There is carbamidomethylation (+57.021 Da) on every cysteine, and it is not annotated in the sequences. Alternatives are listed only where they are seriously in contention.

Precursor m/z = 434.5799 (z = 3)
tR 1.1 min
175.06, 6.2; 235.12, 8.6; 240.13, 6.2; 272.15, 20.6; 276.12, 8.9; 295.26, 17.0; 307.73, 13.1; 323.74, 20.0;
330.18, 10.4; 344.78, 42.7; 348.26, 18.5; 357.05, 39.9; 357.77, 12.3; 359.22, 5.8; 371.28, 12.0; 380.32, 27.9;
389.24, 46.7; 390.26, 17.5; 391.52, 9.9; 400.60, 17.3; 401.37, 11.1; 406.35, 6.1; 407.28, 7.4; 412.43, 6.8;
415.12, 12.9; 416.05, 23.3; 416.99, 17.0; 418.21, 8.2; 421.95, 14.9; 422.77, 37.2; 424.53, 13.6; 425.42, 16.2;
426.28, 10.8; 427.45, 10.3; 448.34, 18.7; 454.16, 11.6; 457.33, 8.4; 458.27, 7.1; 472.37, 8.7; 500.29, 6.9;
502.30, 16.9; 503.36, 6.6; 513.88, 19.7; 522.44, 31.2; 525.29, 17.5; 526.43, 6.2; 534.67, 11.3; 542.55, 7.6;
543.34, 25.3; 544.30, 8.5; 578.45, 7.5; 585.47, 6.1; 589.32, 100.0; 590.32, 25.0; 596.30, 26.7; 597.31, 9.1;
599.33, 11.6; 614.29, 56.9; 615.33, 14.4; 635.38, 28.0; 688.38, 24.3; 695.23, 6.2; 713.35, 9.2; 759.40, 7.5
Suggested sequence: EQTLAAVSLLEK
P(correct): 0.99
Elemental formula: C57H100N14O20
Calculated mass: 1300.7238 Da
Precursor error: -4.6 ppm
Matched intensity: 59%
Bond coverage: 7 of 11
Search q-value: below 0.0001
Neutral mass: 1300.718 Da
Stretches of unproven order: E1-T3, L4-A5, E11-K12
Marked peaks: 240.13 is b2-H2O+ | 276.12 is y2+ | 307.73 is b6++ | 344.78 is y6++ | 357.05 is b7++ | 359.22 is b3+ | 380.32 is y7++ | 389.24 is y3+ | 390.26 is y3+ isotope | 400.60 is b8++ | 448.34 is b9-H2O++ | 454.16 is b4-H2O+ | 457.33 is b9++ | 472.37 is y9++ or b4+ | 502.30 is y4+ | 503.36 is y4+ isotope | 513.88 is b10++ or y10-H2O++ | 525.29 is b5-H2O+ | 526.43 is b5-H2O+ isotope | 543.34 is b5+ | 544.30 is b5+ isotope | 589.32 is y5+ | 590.32 is y5+ isotope | 596.30 is b6-H2O+ | 597.31 is b6-H2O+ isotope | 614.29 is b6+ | 615.33 is b6+ isotope | 688.38 is y6+ | 713.35 is b7+ | 759.40 is y7+

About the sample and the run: The study profiles the proteome of Salmonella enterica serovar Typhimurium cells infected with the giant phage SPN3US. It compares them with an uninfected culture at 20 minutes post infection. Each sample's gel lane was cut into six slices that were analysed separately. Digestion of the proteins employed trypsin. Tandem mass spectra were obtained on LTQ Orbitrap Velos. MS2 resolution: low (0.5 m/z tolerance).